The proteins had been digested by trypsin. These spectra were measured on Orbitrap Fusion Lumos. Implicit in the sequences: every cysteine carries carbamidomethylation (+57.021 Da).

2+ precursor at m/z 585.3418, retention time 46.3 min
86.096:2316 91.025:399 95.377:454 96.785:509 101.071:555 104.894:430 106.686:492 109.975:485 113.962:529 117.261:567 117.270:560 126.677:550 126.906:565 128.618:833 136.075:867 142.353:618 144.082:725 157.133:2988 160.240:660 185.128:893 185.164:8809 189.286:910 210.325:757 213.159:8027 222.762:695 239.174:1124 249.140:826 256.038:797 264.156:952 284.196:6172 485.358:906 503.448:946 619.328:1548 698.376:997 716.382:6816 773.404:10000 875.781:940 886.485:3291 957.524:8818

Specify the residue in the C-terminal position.
K, lysine.

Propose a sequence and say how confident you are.
VLAIGPPIMMK
P(correct): 99%

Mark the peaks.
[(619.328, "y5"), (716.382, "y6"), (773.404, "y7"), (886.485, "y8"), (957.524, "y9"), (213.159, "b2"), (284.196, "b3"), (185.164, "a2"), (157.133, "LA-28 internal"), (185.128, "LA internal"), (86.096, "Imm-L/I")]